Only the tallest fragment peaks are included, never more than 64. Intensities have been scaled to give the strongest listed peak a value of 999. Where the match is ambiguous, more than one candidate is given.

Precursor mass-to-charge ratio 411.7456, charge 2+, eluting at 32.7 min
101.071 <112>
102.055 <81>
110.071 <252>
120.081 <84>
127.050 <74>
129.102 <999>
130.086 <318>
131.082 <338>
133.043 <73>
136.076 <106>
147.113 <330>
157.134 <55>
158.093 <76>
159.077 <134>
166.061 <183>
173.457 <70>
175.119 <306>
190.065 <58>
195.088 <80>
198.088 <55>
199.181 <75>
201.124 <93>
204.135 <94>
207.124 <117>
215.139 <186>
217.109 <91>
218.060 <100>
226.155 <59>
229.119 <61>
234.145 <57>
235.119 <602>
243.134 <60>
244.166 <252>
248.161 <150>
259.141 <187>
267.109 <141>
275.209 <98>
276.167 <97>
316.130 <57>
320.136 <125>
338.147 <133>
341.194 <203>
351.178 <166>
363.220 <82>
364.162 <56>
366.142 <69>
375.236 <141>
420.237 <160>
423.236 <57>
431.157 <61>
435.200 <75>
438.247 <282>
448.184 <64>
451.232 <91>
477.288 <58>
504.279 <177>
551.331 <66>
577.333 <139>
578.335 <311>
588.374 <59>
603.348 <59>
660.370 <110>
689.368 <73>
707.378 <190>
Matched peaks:
y1: 147.113
y2: 204.135
y3: 341.194
y4: 438.247
y5: 551.331
y5 2+: 276.167
b2: 159.077
y1-H2O: 129.102
y1-NH3: 130.086
y4-H2O: 420.237
a2: 131.082
a3: 244.166
imm(H): 110.071
Assignment: SAIIPHGK [firm, 99%]
Modified residues: none
Error: +0.9 ppm
Share of listed intensity explained: 38%
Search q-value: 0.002
Source protein: 1-deoxy-D-xylulose-5-phosphate synthase (dxs, Q8R639)
Location: 565-572
Neutral mass: 821.477 Da
Residues whose order the peaks leave open: S1-A2

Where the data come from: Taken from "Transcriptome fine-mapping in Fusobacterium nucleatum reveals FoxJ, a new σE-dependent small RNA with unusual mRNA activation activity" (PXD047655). The sample originates from Fusobacterium nucleatum subsp. nucleatum ATCC 23726. The proteins had been digested by trypsin. Fragmentation by HCD; spectra measured on Orbitrap Fusion.